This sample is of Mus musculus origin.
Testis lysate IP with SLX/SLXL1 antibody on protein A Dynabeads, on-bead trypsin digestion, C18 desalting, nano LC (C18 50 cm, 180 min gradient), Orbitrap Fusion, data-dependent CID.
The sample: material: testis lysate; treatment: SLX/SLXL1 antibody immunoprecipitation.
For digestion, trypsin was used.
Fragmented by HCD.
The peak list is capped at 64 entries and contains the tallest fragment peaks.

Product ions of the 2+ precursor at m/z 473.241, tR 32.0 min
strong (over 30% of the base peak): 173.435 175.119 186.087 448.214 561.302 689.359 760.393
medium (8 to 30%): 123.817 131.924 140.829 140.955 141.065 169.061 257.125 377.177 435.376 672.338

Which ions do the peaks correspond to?
169.061  b2-NH3
175.119  y1
186.087  b2
257.125  b3
377.177  y3
448.214  y4
561.302  y5
672.338  y6-NH3
689.359  y6
760.393  y7

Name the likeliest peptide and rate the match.
1. ANAQLASDR | 0.99

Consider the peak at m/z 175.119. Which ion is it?
The peak at m/z 175.119 comes from y1, that is, the last residue (R), charge 1+.

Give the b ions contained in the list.
b2 and b3.

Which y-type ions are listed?
y1, y3, y4, y5, y6 and y7.